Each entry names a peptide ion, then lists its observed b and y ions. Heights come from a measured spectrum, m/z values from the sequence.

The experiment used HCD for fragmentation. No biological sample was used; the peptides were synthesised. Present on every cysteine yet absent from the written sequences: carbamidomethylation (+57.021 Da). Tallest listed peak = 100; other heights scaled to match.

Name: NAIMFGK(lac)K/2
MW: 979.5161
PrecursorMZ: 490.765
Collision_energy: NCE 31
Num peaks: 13
147.113 49 y1
186.087 85 b2
276.163 48 y4^2+
299.171 63 b3
341.683 2 y5^2+
347.229 9 y2
404.250 55 y3
430.212 12 b4
551.319 66 y4
634.302 16 b6
682.359 100 y5
795.443 88 y6
866.480 3 y7

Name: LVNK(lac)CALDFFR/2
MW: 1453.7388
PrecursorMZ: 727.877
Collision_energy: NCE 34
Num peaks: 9
175.119 40 y1
213.160 48 b2
322.187 24 y2
327.203 20 b3
469.256 89 y3
527.319 14 b4
584.283 52 y4
697.367 53 y5
768.404 100 y6

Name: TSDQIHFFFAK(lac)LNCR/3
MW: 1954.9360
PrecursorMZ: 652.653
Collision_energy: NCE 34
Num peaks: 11
175.119 23 y1
189.087 22 b2
432.173 21 b4
545.257 10 b5
562.264 100 b9^2+
682.315 22 b6
829.384 28 b7
927.951 8 y14^2+
976.452 20 b8
1123.521 9 b9
1194.558 13 b10

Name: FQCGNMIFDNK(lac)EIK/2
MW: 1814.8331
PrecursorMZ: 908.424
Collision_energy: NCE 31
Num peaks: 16
147.113 23 y1
260.197 21 y2
276.134 100 b2
389.239 15 y3
483.251 1 y7^2+
493.186 23 b4
539.793 1 y8^2+
589.356 14 y4
703.398 42 y5
770.860 1 y12^2+
818.425 37 y6
965.494 94 y7
1078.578 51 y8
1209.618 19 y9
1323.661 7 y10
1380.683 20 y11

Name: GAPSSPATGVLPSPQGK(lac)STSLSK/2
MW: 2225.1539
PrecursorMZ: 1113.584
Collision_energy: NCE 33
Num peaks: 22
147.113 4 y1
226.119 5 b3
234.145 7 y2
400.183 3 b5
535.309 4 y5
622.341 12 y6
669.320 2 b8
726.342 3 b9
825.410 4 b10
879.478 10 y8
913.997 5 y18^2+
938.494 6 b11
1007.537 3 y9
1049.555 10 y21^2+
1104.589 42 y10
1191.622 7 y11
1288.674 100 y12
1401.758 30 y13
1500.827 3 y14
1557.848 12 y15
1658.896 6 y16
1826.986 12 y18

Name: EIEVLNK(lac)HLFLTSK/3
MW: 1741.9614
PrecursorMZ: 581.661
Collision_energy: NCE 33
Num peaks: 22
147.113 26 y1
234.145 50 y2
243.134 21 b2
298.176 1 y5^2+
335.193 50 y3
372.177 7 b3
423.248 10 y7^2+
448.277 25 y4
523.306 33 y8^2+
580.327 61 y9^2+
595.345 40 y5
636.869 100 y10^2+
686.403 26 y11^2+
708.429 36 y6
750.925 23 y12^2+
807.467 4 y13^2+
845.488 64 y7
1035.547 8 b8
1045.604 21 y8
1148.631 4 b9
1159.647 24 y9
1272.731 11 y10

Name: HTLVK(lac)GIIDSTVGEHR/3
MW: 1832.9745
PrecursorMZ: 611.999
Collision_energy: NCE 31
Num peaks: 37
156.593 4 y2^2+
175.119 60 y1
239.114 33 b2
249.625 7 y4^2+
326.195 24 b5^2+
349.683 2 y6^2+
352.198 10 b3
354.706 42 b6^2+
393.199 25 y7^2+
411.248 15 b7^2+
441.220 15 y3
450.712 3 y8^2+
451.266 28 b4
467.790 8 b8^2+
498.242 85 y4
507.254 8 y9^2+
525.303 8 b9^2+
597.310 57 y5
651.382 33 b5
692.365 7 y12^2+
698.358 37 y6
708.404 78 b6
741.899 4 y13^2+
785.390 54 y7
798.441 1 y14^2+
821.488 70 b7
848.965 2 y15^2+
900.417 100 y8
934.572 5 b8
1013.501 43 y9
1049.599 10 b9
1126.585 4 y10
1136.631 2 b10
1183.607 9 y11
1237.679 1 b11
1383.723 1 y12
1393.769 1 b13